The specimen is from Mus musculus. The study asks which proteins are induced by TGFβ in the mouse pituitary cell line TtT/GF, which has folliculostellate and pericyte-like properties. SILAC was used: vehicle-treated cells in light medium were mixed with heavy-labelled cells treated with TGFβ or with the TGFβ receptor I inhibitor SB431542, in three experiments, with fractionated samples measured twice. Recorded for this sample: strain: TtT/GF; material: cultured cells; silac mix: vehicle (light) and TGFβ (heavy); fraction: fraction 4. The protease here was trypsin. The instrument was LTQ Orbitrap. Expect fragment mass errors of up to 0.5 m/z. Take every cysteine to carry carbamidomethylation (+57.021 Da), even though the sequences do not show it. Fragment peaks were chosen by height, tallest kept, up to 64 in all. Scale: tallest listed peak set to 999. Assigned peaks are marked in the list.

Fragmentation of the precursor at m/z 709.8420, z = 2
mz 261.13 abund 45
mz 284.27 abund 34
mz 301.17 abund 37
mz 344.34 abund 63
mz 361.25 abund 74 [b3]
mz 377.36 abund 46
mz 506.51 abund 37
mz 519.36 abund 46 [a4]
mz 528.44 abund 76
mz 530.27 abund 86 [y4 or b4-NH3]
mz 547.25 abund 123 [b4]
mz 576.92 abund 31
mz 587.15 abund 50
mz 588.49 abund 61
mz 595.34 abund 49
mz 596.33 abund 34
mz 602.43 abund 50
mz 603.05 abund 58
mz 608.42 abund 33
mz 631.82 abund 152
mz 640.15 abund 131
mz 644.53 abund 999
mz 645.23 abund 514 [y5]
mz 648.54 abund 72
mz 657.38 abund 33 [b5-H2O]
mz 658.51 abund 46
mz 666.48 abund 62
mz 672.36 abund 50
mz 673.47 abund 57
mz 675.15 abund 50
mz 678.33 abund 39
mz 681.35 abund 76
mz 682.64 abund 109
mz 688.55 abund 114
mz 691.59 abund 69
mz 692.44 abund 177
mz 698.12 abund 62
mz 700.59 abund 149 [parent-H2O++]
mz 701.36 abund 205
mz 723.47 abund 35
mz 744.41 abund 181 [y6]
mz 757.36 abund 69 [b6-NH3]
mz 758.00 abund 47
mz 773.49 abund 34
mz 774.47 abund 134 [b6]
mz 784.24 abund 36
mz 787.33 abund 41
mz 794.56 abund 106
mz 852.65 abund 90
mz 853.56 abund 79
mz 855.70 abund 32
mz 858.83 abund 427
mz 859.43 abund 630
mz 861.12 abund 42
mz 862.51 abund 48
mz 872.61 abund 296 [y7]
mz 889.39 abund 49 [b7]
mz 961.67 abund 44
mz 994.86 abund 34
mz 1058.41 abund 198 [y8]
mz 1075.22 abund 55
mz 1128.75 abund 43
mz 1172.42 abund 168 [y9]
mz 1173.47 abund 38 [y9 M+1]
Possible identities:
#1 FVNWQVDGEYR[+6.0201] (confidence 99%)
Chemical formula: C59[13C]6H89N17O19
Precursor neutral mass: 1417.669 Da
Residues whose order the peaks leave open: F1-V2, G8-R11